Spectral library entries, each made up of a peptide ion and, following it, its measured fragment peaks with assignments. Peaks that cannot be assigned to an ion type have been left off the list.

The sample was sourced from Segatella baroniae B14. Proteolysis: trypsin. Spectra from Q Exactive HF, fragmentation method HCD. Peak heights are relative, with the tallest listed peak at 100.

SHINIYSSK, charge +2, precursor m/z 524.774
[84.081, 73.2] K-NH3 immonium
[86.097, 54.1] L/I immonium
[101.108, 4.6] K immonium
[110.072, 13.2] H immonium
[129.102, 65.2] y1-H2O+
[130.086, 21.5] y1-NH3+
[136.076, 37.5] Y immonium
[147.113, 33.1] y1+
[197.103, 16.3] a2+
[200.139, 5.4] internal-IN-CO
[207.088, 5.7] b2-H2O+
[216.134, 5.7] y2-H2O+
[223.155, 4.3] internal-HI-CO
[225.098, 100.0] b2+
[228.134, 15.0] internal-IN
[234.145, 14.8] y2+
[251.149, 4.0] internal-HI
[321.177, 19.9] y3+
[338.182, 19.5] b3+
[341.217, 7.1] internal-INI
[452.225, 10.9] b4+
[481.259, 18.2] y8++
[484.240, 16.9] y4+
[537.315, 3.7] a5+
[565.310, 10.3] b5+
[597.325, 5.9] y5+
[711.367, 20.3] y6+
[728.372, 3.7] b6+
[824.452, 31.0] y7+
Confidence: secure

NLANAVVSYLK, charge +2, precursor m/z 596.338
[84.081, 16.4] K-NH3 immonium
[86.097, 100.0] L/I immonium
[87.056, 11.8] a1+
[129.102, 21.2] y1-H2O+
[130.086, 13.4] y1-NH3+
[136.075, 28.0] Y immonium
[147.113, 23.2] y1+
[200.139, 78.4] a2+
[228.134, 36.4] b2+
[260.196, 7.4] y2+
[285.156, 38.0] internal-NAV
[299.171, 14.2] b3+
[510.292, 17.6] y4+
[609.360, 17.0] y5+
[708.433, 9.7] y6+
[779.471, 9.0] y7+
[893.505, 23.6] y8+
[964.545, 36.5] y9+
Confidence: secure

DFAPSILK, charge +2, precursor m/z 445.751
[70.066, 4.9] P immonium
[84.081, 4.2] K-NH3 immonium
[86.097, 15.7] L/I immonium
[88.040, 2.7] a1+
[120.081, 19.3] F immonium
[129.102, 6.0] y1-H2O+
[130.086, 3.6] y1-NH3+
[141.102, 1.1] internal-AP-CO
[147.113, 7.7] y1+
[167.080, 2.2] internal-PS-H2O
[169.097, 1.2] internal-AP
[185.092, 5.0] internal-PS
[191.117, 1.7] internal-FA-CO
[201.123, 1.7] internal-SI
[219.111, 1.1] internal-FA
[235.107, 100.0] a2+
[238.118, 1.7] internal-APS-H2O
[242.185, 1.5] y2-H2O+
[245.092, 3.2] b2-H2O+
[256.129, 3.0] internal-APS
[260.196, 9.2] y2+
[263.102, 30.5] b2+
[279.186, 7.2] y5++
[280.165, 6.7] internal-PSI-H2O
[298.175, 12.5] internal-PSI
[334.138, 2.5] b3+
[369.213, 4.4] internal-APSI
[373.280, 3.7] y3+
[411.259, 5.2] internal-PSIL
[460.311, 4.6] y4+
[539.355, 1.6] y5-H2O+
[557.365, 30.5] y5+
[610.390, 1.8] y6-H2O+
[628.402, 24.5] y6+
Confidence: secure

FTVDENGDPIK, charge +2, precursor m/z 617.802
[86.097, 2.3] L/I immonium
[120.081, 100.0] F immonium
[129.103, 6.4] y1-H2O+
[130.087, 7.8] y1-NH3+
[147.113, 18.0] y1+
[173.129, 20.2] internal-TV-CO
[183.113, 2.8] internal-TV-H2O
[183.150, 11.7] internal-PI-CO
[187.110, 3.1] internal-VD-CO
[201.124, 6.3] internal-TV
[211.145, 8.6] internal-PI
[215.103, 6.5] internal-VD
[221.129, 77.4] a2+
[231.113, 48.2] b2-H2O+
[245.077, 4.5] internal-DE
[249.124, 42.6] b2+
[260.197, 4.5] y2+
[287.099, 2.0] internal-NGD
[316.151, 4.1] internal-TVD
[330.182, 11.4] b3-H2O+
[339.240, 3.5] y3-H2O+
[344.147, 2.3] internal-VDE
[357.250, 88.6] y3+
[463.220, 3.3] b4+
[472.280, 4.7] y4+
[529.301, 11.4] y5+
[626.315, 3.1] y6-NH3+
[643.343, 21.9] y6+
[754.374, 7.0] y7-H2O+
[772.385, 27.1] y7+
[869.401, 3.7] y8-H2O+
[870.389, 5.6] y8-NH3+
[887.412, 82.4] y8+
[968.462, 2.1] y9-H2O+
[986.481, 76.5] y9+
[1087.528, 21.5] y10+
Confidence: secure

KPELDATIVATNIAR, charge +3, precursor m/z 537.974
[143.117, 4.8] internal-VA-CO
[171.112, 9.3] internal-VA
[175.119, 23.5] y1+
[216.097, 8.7] internal-TN
[246.154, 6.9] y2+
[314.180, 6.0] y6-H2O++
[355.196, 7.6] b3+
[359.239, 9.8] y3+
[473.282, 26.1] y4+
[574.330, 59.7] y5+
[583.308, 8.3] b5+
[645.367, 100.0] y6+
[654.344, 18.6] b6+
[726.422, 13.2] y7-H2O+
[737.382, 44.7] b7-H2O+
[744.436, 59.6] y7+
[755.392, 65.0] b7+
[840.481, 6.3] a8+
[850.463, 14.5] b8-H2O+
[857.519, 5.6] y8+
[868.478, 62.5] b8+
Confidence: secure

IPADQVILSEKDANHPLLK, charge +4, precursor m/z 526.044
[147.113, 18.2] y1+
[169.097, 15.7] internal-PA
[183.149, 24.6] a2+
[211.144, 28.6] b2+
[235.670, 9.2] y4++
[244.092, 25.5] internal-DQ
[260.196, 34.0] y2+
[284.124, 43.0] internal-PAD
[315.129, 19.8] internal-ADQ
[324.228, 11.5] internal-PLL
[343.161, 17.9] internal-DQV
[373.280, 10.6] y3+
[412.182, 76.8] internal-PADQ
[470.333, 95.8] y4+
[497.775, 16.8] y18++++
[498.026, 13.0] y18++++ 13C
[511.250, 100.0] internal-PADQV
[518.300, 27.5] y9++
[582.821, 12.4] y10++
[596.340, 20.7] a6+
[617.828, 9.9] y11-NH3++
[624.334, 76.5] b6+
[626.338, 69.6] y11++
[663.366, 21.8] y18+++
[673.877, 13.3] y12-H2O++
[674.371, 15.5] y12-NH3++
[682.879, 87.8] y12++
[721.438, 12.6] y6+
[737.424, 17.8] b7+
[739.422, 41.9] y13++
[788.956, 24.1] y14++
[792.472, 24.0] y7+
[890.480, 9.0] y8-NH3+
[907.499, 54.9] y8+
[910.496, 17.2] y16++
[946.018, 15.9] y17++
[1035.592, 23.0] y9+
[1164.633, 10.0] y10+
[1251.667, 23.5] y11+
[1364.754, 11.2] y12+
Confidence: secure